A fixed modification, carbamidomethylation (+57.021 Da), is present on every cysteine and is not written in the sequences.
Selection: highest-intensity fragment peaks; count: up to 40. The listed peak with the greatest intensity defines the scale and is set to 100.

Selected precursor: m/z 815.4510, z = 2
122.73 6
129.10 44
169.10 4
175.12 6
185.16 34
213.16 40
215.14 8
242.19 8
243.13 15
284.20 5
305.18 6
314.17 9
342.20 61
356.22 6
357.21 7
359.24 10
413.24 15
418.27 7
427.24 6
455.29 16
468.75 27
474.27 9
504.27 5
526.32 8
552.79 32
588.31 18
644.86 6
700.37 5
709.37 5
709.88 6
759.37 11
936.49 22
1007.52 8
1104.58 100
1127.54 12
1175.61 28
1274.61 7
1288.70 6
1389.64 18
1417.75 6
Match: VIEIAPAPHLDDAIR 0.99
Modifications: none; Theoretical neutral mass: 1628.8886 Da; Precursor error: -0.7 ppm; Intensity explained: 77%; Backbone bonds with an ion: 9 of 14
Fragment assignments: 1104.58 (y10), 342.20 (b3), 213.16 (b2), 185.16 (a2), 552.79 (y10^2), 1175.61 (y11), 468.75 (y8^2), 936.49 (y8), 588.31 (y11^2), 455.29 (b4), 243.13 (internal IE), 359.24 (y3), 314.17 (internal EIA), 474.27 (y4), 215.14 (internal IE-CO), 526.32 (b5), 1007.52 (y9), 709.88 (y13^2 13C), 175.12 (y1), 1417.75 (y13), 1288.70 (y12), 356.22 (internal IEI), 644.86 (y12^2), 504.27 (y9^2), 709.37 (y13^2), 700.37 (y13-H2O^2), 169.10 (internal AP)

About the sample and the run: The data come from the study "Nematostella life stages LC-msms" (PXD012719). The material is from Nematostella vectensis. Digestion enzyme: trypsin. The instrument was Q Exactive, and the fragmentation method was HCD.